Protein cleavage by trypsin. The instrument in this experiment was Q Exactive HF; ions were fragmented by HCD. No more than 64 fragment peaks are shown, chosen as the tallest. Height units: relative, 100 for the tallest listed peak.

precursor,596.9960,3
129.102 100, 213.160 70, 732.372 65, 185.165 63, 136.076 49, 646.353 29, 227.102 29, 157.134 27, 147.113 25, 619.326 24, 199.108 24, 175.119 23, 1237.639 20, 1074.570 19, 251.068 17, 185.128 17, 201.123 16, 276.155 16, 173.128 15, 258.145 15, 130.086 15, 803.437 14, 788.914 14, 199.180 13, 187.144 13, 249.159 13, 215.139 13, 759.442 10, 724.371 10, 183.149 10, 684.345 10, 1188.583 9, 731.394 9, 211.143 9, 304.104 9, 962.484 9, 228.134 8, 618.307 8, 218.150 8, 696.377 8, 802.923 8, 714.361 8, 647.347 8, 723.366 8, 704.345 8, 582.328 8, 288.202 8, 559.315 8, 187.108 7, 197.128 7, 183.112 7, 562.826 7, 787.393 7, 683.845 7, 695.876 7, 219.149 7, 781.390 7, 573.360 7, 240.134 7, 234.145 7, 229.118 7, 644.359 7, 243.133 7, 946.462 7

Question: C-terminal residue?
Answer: The residue is lysine (K).

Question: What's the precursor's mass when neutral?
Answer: Take the m/z, subtract 1.00728, multiply what remains by 3, and you get 1787.966 Da.

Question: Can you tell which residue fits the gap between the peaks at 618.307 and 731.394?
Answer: Gap: 113.087 | Match: leucine or isoleucine (L/I) | Residue mass: 113.084

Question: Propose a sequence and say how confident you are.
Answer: VLLPEYGGTKINLDEK [99%]

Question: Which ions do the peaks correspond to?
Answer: y1-H2O = 129.102, y1-NH3 = 130.086, immonium Y = 136.076, y1 = 147.113, int. LP-CO = 183.149, a2 = 185.165, int. PE-CO = 199.108, int. LD-CO = 201.123, int. LP = 211.143, b2 = 213.160, int. PE = 227.102, int. IN = 228.134, int. LD = 229.118, y2-H2O = 258.145, y2 = 276.155, y5 = 618.307, y11++ = 619.326, y12++ = 683.845, y12++ isotope = 684.345, y6-NH3 = 714.361, y13-H2O++ = 723.366, y6 = 731.394, y13++ = 732.372, y14++ = 788.914, y10 = 1074.570, y11 = 1237.639

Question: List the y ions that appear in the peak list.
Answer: y1, y2, y5, y6, y10, y11, y12, y13 and y14.

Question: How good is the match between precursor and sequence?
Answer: That is an error of -0.4 ppm, since the calculated m/z is 596.9962.

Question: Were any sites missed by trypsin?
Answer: 1; cleavage was missed after K10.